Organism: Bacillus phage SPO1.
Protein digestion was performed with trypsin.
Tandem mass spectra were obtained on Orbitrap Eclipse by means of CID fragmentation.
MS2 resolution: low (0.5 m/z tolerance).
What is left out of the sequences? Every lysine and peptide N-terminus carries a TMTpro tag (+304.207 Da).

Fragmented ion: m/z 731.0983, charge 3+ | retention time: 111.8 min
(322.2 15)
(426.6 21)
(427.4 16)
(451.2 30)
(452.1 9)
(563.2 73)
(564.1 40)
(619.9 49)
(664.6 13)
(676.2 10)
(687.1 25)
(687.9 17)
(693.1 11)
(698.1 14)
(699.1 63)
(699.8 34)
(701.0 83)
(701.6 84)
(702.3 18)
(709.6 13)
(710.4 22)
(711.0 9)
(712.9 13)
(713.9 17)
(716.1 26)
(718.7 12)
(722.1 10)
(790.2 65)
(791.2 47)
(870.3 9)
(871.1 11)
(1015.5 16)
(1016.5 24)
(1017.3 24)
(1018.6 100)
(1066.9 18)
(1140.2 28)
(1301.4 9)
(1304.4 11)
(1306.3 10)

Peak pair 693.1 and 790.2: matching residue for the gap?
Between the peaks lies a gap of 97.1, matching proline (P), for which the residue mass is 97.1.

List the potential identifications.
KDGTDLYPEIK - secure

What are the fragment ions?
701.6 (b7(2+)), 563.2 (b5(2+)), 790.2 (y4), 619.9 (b6(2+)), 451.2 (y1), 426.6 (b2(2+)), 718.7 (y10-18(2+)), 693.1 (y3), 871.1 (b10(2+)), 676.2 (y3-17), 452.1 (y1 13C)

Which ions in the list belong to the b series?
b2, b5, b6, b7 and b10.

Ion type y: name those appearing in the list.
y1, y3 and y4.